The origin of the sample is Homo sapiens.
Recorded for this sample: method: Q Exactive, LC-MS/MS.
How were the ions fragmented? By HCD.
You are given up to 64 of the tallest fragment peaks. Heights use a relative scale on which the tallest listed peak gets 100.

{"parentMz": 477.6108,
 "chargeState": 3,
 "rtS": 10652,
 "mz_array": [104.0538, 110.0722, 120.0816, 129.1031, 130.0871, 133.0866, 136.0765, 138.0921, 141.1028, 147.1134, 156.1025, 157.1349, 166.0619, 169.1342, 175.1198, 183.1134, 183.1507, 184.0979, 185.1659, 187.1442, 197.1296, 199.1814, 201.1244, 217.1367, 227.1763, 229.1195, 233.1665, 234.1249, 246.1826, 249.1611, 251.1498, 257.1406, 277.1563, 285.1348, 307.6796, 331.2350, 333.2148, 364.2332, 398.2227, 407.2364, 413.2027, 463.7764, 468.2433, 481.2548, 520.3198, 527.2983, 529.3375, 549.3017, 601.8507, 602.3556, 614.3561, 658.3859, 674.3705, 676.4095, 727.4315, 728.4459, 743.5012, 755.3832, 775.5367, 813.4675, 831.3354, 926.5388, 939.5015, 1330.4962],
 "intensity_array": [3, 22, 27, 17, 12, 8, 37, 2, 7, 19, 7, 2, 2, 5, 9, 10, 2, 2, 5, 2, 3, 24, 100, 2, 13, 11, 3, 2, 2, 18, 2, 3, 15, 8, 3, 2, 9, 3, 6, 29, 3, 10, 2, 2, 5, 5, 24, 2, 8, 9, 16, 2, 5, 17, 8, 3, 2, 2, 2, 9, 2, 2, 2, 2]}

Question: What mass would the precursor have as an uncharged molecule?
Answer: 1429.811 Da, the result of (m/z minus 1.00728) times 3.

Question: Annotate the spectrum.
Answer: imm(H) (110.0722) | imm(F) (120.0816) | y1-H2O (129.1031) | y1-NH3 (130.0871) | imm(Y) (136.0765) | y1 (147.1134) | internal-PV-CO (169.1342) | internal-PV (197.1296) | internal-LI-CO (199.1814) | a2 (201.1244) | internal-LI (227.1763) | b2 (229.1195) | y2 (246.1826) | internal-LY-CO (249.1611) | internal-IH (251.1498) | internal-HF-CO (257.1406) | internal-LY (277.1563) | internal-HF (285.1348) | y3 (333.2148) | internal-LIH (364.2332) | internal-IHF (398.2227) | y7^2 (407.2364) | y8^2 (463.7764) | internal-HFPV (481.2548) | y9^2 (520.3198) | internal-YLIH (527.2983) | y5 (529.3375) | y10^2 (601.8507) | y10^2+i (602.3556) | y11^2 (658.3859) | y6 (676.4095) | y7 (813.4675) | y8 (926.5388)

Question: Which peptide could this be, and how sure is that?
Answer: DLYLIHFPVSVK
Confidence: secure